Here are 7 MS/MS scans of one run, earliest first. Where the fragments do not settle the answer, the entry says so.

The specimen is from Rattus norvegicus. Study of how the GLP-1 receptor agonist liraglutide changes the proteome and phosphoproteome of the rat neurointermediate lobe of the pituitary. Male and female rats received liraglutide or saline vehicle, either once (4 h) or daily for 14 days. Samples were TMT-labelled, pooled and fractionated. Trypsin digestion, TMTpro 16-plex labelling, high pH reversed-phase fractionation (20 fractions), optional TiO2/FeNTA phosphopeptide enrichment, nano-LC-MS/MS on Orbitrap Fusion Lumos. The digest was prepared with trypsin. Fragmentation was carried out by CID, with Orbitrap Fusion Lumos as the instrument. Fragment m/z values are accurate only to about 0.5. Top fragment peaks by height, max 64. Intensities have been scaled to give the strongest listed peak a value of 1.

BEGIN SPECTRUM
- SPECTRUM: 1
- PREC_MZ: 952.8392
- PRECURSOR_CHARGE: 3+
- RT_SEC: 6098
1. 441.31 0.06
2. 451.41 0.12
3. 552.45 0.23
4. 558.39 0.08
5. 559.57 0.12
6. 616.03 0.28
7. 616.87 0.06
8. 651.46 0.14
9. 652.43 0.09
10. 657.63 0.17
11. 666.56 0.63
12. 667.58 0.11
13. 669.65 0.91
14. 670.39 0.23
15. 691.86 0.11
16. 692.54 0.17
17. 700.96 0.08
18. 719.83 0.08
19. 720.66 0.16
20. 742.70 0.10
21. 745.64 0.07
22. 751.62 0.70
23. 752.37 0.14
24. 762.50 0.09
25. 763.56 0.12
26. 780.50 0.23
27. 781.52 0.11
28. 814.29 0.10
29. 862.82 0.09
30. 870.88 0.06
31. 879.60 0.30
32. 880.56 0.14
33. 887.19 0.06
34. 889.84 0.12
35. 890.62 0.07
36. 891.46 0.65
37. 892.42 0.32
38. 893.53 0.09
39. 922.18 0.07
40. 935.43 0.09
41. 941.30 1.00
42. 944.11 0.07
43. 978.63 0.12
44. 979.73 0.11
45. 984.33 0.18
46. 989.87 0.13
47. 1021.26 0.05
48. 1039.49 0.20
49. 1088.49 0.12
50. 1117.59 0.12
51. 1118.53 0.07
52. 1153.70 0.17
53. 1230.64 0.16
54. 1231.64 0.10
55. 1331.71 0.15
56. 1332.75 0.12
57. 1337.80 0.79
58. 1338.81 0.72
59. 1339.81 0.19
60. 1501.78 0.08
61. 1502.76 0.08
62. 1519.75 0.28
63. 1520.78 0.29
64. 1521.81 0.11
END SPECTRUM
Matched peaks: 669.65 -> y9++; 1337.80 -> y9; 1338.81 -> y9 isotope; 751.62 -> b11-H2O++; 891.46 -> b5; 666.56 -> b9++; 892.42 -> b5 isotope; 879.60 -> y5; 1520.78 -> b11 isotope; 616.03 -> b8++; 1519.75 -> b11; 552.45 -> y2; 780.50 -> y4; 1230.64 -> b8; 1331.71 -> b9; 880.56 -> y5 isotope; 651.46 -> y3; 763.56 -> y11++; 1117.59 -> b7; 978.63 -> y6; 1332.75 -> b9 isotope; 451.41 -> y1; 781.52 -> y4 isotope; 1231.64 -> b8 isotope; 814.29 -> y12++; 762.50 -> b4 or y4-H2O; 935.43 -> y14++; 719.83 -> y10++; 1501.78 -> b11-H2O; 700.96 -> b10-H2O++; 1118.53 -> b7 isotope; 870.88 -> y13++
Plausible peptides:
- (tmtpro)-AEEQEPELTSTPN(deam)FVVEVTK(tmtpro) - fairly high, 95%
Modifications: a TMTpro tag on the N-terminus, deamidation on N13 and a TMTpro tag on K20 | Bond coverage: 13 of 19 | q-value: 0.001

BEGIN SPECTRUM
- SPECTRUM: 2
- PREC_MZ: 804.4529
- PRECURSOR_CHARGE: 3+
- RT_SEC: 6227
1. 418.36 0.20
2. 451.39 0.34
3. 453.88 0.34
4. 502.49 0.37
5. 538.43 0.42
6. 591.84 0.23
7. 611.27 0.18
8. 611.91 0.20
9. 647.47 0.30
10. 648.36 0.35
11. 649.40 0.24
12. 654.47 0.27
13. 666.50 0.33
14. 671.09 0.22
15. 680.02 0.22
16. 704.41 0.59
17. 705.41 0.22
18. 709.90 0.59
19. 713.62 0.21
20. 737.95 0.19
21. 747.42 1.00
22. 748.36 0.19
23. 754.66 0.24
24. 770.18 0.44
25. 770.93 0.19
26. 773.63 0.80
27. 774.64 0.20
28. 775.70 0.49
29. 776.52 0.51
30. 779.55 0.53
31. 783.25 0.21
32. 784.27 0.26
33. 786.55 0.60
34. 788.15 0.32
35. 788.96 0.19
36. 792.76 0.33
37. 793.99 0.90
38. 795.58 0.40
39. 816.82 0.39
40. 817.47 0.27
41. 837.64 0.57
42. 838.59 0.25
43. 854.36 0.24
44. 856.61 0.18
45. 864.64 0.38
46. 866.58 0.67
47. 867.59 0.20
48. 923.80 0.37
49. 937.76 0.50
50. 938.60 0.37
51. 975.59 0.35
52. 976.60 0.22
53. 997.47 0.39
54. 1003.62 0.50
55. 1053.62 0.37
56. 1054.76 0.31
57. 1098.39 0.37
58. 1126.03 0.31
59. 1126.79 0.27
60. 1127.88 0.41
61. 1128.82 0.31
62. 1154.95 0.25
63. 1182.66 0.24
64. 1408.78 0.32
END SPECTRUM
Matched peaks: 773.63 -> b10++; 866.58 -> y5; 779.55 -> y4; 1003.62 -> y6; 937.76 -> b13++; 538.43 -> y2; 997.47 -> y14++; 816.82 -> b11++; 1053.62 -> b6; 502.49 -> y6++; 648.36 -> b8++; 453.88 -> y9+++; 451.39 -> y1; 666.50 -> y3; 1408.78 -> b9; 1054.76 -> b6 isotope; 647.47 -> b3; 1182.66 -> b7; 591.84 -> b7++; 671.09 -> y9-H2O++; 680.02 -> y9++; 867.59 -> y5 isotope; 418.36 -> b1
Plausible peptides:
- (tmtpro)-LTQQYN(deam)ELLHSLQSK(tmtpro) - fairly high, 95%
Modifications: a TMTpro tag on the N-terminus, deamidation on N6 and a TMTpro tag on K15 | Bond coverage: 11 of 14 | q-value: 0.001

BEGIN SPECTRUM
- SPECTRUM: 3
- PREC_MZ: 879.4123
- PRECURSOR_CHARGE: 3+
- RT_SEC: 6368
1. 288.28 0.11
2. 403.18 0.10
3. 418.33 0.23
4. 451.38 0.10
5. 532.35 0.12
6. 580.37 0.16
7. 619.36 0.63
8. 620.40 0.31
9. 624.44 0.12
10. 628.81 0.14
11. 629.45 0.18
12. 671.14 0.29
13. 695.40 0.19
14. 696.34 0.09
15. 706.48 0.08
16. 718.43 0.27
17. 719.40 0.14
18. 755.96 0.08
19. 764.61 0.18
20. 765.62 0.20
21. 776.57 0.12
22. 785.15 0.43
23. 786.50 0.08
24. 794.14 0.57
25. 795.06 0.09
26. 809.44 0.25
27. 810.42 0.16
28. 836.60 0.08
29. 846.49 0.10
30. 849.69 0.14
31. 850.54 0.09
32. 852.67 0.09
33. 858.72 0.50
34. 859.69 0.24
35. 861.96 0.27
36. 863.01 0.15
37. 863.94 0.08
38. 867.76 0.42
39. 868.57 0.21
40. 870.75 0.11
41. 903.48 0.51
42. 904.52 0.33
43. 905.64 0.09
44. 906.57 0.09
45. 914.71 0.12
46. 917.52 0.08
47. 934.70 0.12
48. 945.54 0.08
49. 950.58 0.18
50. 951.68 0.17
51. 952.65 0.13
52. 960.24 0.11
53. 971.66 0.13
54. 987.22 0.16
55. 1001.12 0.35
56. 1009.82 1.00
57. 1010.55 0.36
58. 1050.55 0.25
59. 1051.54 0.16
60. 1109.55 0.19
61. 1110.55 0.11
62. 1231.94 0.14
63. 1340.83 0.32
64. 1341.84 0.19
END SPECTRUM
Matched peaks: 1009.82 -> b16++; 619.36 -> y5; 794.14 -> b12++; 903.48 -> y8; 858.72 -> b13-H2O++; 785.15 -> b12-H2O++; 867.76 -> b13++; 904.52 -> y8 isotope; 620.40 -> y5 isotope; 718.43 -> y6; 809.44 -> b5; 1050.55 -> y9; 1109.55 -> b8; 695.40 -> b4; 764.61 -> y13++; 810.42 -> b5 isotope; 1051.54 -> y9 isotope; 719.40 -> y6 isotope; 971.66 -> y17++; 624.44 -> b3 or y11-H2O++; 914.71 -> y16++; 532.35 -> y4; 1110.55 -> b8 isotope; 288.28 -> y2; 960.24 -> b15++; 846.49 -> y7; 403.18 -> y3; 696.34 -> b4 isotope
Plausible peptides:
- (tmtpro)-GDFANANN(deam)FDNTFGQVSEDLR - low, 40%
- (tmtpro)-GDFANAN(deam)NFDNTFGQVSEDLR - very low, 35%
- (tmtpro)-GDFAN(deam)ANNFDNTFGQVSEDLR - very low, 20%

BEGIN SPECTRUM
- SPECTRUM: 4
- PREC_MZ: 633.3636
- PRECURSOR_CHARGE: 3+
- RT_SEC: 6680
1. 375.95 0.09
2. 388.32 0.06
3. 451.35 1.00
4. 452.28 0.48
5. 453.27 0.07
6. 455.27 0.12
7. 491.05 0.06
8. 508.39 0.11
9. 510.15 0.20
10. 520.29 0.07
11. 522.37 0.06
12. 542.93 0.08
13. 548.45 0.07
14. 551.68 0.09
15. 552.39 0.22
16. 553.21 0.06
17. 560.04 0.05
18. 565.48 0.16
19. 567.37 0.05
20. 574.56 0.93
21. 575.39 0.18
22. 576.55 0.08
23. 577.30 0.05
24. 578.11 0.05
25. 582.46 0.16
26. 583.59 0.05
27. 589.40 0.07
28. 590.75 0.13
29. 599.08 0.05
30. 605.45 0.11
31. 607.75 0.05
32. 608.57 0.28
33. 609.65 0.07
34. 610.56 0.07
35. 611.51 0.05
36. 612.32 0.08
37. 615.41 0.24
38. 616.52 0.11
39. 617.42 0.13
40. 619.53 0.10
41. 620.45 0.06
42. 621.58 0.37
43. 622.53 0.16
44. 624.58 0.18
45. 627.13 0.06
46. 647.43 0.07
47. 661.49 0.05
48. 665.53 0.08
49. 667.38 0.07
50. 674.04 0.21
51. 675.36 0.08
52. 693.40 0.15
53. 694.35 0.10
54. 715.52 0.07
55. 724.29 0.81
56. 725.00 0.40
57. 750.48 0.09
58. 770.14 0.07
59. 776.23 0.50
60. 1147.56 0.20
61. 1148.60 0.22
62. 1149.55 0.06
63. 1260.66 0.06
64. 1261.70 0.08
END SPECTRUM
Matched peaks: 451.35 -> y1; 574.56 -> b7++; 724.29 -> b9++; 1147.56 -> b7; 510.15 -> b6++; 565.48 -> b7-H2O++; 693.40 -> b3; 619.53 -> y2-H2O; 375.95 -> y3++; 750.48 -> y3; 675.36 -> b3-H2O; 665.53 -> a3; 1260.66 -> b8
Plausible peptides:
- (tmtpro)-WTTPDIEIWK(tmtpro) with an M+1 precursor - high, 98%
Modifications: a TMTpro tag on the N-terminus and a TMTpro tag on K10 | Bond coverage: 5 of 9 | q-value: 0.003

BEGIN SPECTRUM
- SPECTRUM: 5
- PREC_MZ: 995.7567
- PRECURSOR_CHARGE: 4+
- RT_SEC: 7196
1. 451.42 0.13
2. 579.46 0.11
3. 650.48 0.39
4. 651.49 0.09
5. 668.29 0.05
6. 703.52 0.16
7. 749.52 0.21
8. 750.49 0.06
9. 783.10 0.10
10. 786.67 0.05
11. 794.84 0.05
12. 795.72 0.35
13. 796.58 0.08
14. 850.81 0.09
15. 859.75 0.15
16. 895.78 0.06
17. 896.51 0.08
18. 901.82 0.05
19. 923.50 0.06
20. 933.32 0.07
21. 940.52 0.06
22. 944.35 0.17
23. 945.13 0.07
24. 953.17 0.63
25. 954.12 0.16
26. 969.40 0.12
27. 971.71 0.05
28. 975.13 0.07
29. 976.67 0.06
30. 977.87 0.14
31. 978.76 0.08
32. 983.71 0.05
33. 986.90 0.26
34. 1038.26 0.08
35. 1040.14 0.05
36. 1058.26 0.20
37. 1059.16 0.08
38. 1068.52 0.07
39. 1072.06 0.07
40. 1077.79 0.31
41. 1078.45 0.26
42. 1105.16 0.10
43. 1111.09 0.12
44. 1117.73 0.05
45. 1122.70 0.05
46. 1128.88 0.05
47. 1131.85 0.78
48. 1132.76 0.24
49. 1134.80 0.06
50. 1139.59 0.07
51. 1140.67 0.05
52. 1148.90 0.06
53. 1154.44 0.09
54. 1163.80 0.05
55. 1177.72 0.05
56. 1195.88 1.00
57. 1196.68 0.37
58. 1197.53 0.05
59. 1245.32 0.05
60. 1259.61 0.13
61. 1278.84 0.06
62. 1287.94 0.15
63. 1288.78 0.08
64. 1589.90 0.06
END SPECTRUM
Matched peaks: 1195.88 -> b17++; 1131.85 -> b16++; 953.17 -> b13++; 650.48 -> y3; 795.72 -> y12++; 749.52 -> y4; 1058.26 -> b15++; 703.52 -> y10++; 1287.94 -> b19++; 859.75 -> y13++; 451.42 -> y1; 579.46 -> y2; 783.10 -> b10++; 651.49 -> y3 isotope; 933.32 -> y14++; 1278.84 -> b19-H2O++; 976.67 -> y6; 750.49 -> y4 isotope; 1589.90 -> y12; 1122.70 -> b16-H2O++
Plausible peptides:
- (tmtpro)-FILDGWHEM(ox)DPENPLFQPSPSMNNLVAQK(tmtpro) with an M+1 precursor - medium, 80%

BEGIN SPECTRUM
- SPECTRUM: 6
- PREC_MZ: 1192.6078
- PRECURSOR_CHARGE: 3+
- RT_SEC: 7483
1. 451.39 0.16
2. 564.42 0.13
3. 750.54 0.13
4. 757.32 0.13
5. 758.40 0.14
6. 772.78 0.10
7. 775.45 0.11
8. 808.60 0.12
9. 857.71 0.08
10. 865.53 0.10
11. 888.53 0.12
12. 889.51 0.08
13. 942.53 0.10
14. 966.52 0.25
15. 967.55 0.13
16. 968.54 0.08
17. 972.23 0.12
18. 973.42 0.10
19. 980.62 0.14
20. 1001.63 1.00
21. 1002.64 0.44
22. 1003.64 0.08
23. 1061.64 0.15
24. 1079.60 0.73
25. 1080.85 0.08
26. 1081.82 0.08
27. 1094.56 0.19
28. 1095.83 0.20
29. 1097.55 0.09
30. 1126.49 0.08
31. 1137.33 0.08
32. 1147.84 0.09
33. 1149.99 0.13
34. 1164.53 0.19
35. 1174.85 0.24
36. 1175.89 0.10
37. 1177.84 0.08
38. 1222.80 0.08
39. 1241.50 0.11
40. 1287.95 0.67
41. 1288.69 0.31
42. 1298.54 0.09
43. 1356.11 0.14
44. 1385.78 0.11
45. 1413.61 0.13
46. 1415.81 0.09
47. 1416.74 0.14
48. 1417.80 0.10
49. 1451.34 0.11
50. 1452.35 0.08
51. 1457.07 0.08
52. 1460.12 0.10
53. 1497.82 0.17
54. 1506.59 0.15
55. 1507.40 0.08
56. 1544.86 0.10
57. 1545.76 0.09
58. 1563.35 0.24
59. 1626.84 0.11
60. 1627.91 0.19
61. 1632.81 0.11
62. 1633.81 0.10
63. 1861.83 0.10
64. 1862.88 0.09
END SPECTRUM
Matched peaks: 1001.63 -> b6; 1287.95 -> y20++; 1002.64 -> b6 isotope; 1563.35 -> b25++; 1094.56 -> y7; 1497.82 -> b24-H2O++; 451.39 -> y1; 1506.59 -> b24++; 980.62 -> y6; 1356.11 -> b21++; 564.42 -> y2; 750.54 -> y4; 1413.61 -> b22++; 888.53 -> b5; 808.60 -> b12++; 1385.78 -> y9; 775.45 -> b4; 1632.81 -> y11; 1241.50 -> b19++; 865.53 -> y5; 1861.83 -> y13; 1544.86 -> b11; 1633.81 -> y11 isotope; 1415.81 -> b10; 1862.88 -> y13 isotope; 1545.76 -> y10; 1298.54 -> b20++; 1457.07 -> b23++; 1080.85 -> y16++; 889.51 -> b5 isotope; 1222.80 -> y8; 1177.84 -> b18++
Plausible peptides:
- (tmtpro)-HFADLLPGFLQ(deam)AVNDSC(cam)YQNDDSVLK(tmtpro) - medium, 70%
- (tmtpro)-HFADLLPGFLQAVN(deam)DSC(cam)YQNDDSVLK(tmtpro) - very low, 25%

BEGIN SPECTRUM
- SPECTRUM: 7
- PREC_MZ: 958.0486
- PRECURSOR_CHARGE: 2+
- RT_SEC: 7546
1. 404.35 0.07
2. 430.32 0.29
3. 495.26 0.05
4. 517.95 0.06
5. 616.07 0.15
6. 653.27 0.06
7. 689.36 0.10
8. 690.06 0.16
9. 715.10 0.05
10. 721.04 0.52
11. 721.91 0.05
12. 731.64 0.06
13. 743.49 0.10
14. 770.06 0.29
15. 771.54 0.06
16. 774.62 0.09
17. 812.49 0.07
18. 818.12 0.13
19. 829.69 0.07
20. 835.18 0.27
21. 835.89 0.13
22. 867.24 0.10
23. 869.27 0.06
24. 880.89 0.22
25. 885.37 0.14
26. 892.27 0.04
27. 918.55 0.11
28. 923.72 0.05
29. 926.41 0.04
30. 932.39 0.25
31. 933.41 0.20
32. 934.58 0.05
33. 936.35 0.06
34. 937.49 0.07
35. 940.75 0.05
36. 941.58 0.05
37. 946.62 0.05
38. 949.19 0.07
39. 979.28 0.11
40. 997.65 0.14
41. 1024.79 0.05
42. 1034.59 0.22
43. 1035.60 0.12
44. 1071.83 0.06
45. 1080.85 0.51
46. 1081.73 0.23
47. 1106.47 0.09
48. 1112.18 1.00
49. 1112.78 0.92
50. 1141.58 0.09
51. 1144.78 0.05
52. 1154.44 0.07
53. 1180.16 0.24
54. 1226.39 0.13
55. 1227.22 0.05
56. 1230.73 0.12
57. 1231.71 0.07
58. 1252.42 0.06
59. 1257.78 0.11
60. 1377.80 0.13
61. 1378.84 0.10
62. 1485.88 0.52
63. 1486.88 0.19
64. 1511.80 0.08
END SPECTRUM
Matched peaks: 1485.88 -> b12; 430.32 -> y4; 1486.88 -> b12 isotope; 997.65 -> b8; 918.55 -> y8; 1257.78 -> b10; 1511.80 -> y15; 949.19 -> precursor-H2O++; 404.35 -> b1; 771.54 -> y7; 1144.78 -> b9
Plausible peptides:
- (tmtpro)-VAPTPAGVFIDIPISN - low, 55%